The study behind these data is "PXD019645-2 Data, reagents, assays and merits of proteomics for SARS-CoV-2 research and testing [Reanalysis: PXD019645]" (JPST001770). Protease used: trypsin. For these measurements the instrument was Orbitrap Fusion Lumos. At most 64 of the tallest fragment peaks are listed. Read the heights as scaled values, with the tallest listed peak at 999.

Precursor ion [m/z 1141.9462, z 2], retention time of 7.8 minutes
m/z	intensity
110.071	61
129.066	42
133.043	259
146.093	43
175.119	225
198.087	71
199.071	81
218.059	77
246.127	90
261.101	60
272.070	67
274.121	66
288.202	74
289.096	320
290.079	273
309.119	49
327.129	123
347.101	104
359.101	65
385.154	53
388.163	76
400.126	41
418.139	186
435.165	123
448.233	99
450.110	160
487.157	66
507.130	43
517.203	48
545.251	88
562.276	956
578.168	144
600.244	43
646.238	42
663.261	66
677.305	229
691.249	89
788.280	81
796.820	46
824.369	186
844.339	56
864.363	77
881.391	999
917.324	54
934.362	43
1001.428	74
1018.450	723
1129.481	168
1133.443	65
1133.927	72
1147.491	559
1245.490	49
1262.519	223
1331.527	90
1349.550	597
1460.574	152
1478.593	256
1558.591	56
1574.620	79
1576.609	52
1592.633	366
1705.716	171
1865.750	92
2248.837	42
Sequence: AGC(cam)EC(cam)LNESDEHGFDNC(cam)LR
How sure: 0.99
Mods: carbamidomethylation on C3, carbamidomethylation on C5 and carbamidomethylation on C17 | Precursor mass error: -0.4 ppm | Bond coverage: 17 of 18 | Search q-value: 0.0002 | Neutral mass: 2281.878 Da | Stretches of unproven order: A1-G2
Fragment ions:
110.071	H immonium
129.066	b2
133.043	C(cam) immonium
175.119	y1
218.059	int. GC(cam)
246.127	int. C(cam)L-28
261.101	a3
272.070	int. C(cam)E-18
274.121	int. C(cam)L
288.202	y2
289.096	b3
290.079	int. C(cam)E
347.101	int. GC(cam)E
388.163	int. C(cam)LN
400.126	b4-18
418.139	b4
448.233	y3
450.110	int. C(cam)EC(cam)
507.130	int. GC(cam)EC(cam)
517.203	int. EC(cam)LN
545.251	y4-17
562.276	y4
578.168	b5
663.261	a6
677.305	y5
691.249	b6
796.820	y13(2+)
824.369	y6
864.363	y7-17
881.391	y7
1001.428	y8-17
1018.450	y8
1129.481	y9-18
1147.491	y9
1245.490	y10-17
1262.519	y10
1349.550	y11
1460.574	y12-18
1478.593	y12
1574.620	y13-18
1592.633	y13
1705.716	y14
1865.750	y15